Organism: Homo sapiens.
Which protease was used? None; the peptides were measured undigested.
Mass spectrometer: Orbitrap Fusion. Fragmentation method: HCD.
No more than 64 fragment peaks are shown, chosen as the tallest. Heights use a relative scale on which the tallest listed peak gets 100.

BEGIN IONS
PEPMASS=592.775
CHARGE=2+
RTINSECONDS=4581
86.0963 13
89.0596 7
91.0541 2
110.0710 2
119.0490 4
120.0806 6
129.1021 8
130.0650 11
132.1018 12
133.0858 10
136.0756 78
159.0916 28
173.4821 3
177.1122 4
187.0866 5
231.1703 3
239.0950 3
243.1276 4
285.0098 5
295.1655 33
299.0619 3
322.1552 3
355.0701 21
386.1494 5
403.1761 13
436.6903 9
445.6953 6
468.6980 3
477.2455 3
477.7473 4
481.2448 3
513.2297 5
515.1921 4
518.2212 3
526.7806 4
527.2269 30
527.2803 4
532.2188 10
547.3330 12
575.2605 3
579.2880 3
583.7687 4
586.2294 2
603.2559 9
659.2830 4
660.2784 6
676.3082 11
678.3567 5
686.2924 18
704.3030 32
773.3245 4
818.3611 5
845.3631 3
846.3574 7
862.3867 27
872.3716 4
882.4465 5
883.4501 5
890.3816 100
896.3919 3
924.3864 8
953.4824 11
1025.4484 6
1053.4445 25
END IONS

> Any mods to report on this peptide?
No modification to report.

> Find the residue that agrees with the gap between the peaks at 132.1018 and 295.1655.
Between the peaks lies a gap of 163.0637, matching tyrosine (Y), for which the residue mass is 163.0633.

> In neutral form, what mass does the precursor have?
That works out to 1183.535 Da: (m/z − 1.00728) × 2.

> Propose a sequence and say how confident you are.
RMDEATWYL
Est. probability: 0.99

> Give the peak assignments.
86.0963 imm. L/I
132.1018 y1
136.0756 imm. Y
159.0916 imm. W
295.1655 y2
386.1494 b3-NH3
403.1761 b3
436.6903 b7-H2O²⁺
445.6953 b7²⁺
481.2448 y3
515.1921 b4-NH3
518.2212 b8-H2O²⁺
527.2269 b8²⁺
532.2188 b4
575.2605 a5
583.7687 precursor-H2O²⁺
586.2294 b5-NH3
603.2559 b5
676.3082 a6
686.2924 b6-H2O
704.3030 b6
862.3867 a7
872.3716 b7-H2O
890.3816 b7
1025.4484 a8
1053.4445 b8

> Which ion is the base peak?
The peak at m/z 890.3816 is b7: the first 7 residues (RMDEATW), charge 1+.

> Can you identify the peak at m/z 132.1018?
m/z 132.1018 is labelled y1, which refers to the last residue (L), charge 1+.

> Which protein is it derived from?
Mitogen-activated protein kinase kinase kinase 11 (MAP3K11, Q16584), residues 584 to 592.

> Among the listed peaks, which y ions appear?
y1, y2 and y3.